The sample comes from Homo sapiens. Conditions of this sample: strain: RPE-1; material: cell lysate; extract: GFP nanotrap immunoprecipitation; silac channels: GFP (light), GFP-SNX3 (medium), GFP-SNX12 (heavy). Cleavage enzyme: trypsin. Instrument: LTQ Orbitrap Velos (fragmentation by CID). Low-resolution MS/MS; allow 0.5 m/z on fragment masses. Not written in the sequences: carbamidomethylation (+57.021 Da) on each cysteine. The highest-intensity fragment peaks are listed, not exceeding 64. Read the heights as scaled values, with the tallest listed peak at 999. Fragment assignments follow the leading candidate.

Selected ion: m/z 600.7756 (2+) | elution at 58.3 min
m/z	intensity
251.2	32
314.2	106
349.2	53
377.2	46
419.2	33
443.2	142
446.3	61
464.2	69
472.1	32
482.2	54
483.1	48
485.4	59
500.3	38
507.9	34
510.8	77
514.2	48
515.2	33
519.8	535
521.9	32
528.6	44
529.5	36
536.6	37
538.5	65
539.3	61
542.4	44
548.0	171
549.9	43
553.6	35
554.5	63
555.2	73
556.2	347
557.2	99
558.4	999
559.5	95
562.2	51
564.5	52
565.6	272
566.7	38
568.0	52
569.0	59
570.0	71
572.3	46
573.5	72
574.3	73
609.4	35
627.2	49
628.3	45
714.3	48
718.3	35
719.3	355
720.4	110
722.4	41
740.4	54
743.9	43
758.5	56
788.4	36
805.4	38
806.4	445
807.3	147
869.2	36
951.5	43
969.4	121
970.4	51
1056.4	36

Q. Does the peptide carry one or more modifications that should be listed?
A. Yes, this peptide has a heavy SILAC label on R10.

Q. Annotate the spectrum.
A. 314.2 = y2+, 443.2 = y3+, 556.2 = y4+, 719.3 = y5+, 806.4 = y6+, 969.4 = y7+, 1056.4 = y8+, 482.2 = b5+, 758.5 = b7+, 788.4 = y6-H2O+, 519.8 = y8-H2O++, 377.2 = b4-H2O+, 464.2 = b5-H2O+, 627.2 = b6-H2O+, 740.4 = b7-H2O+, 557.2 = y4+ M+1, 720.4 = y5+ M+1, 807.3 = y6+ M+1, 970.4 = y7+ M+1

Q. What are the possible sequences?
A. SGSYSYLEER[+10.0083]
Assignment confidence: 0.99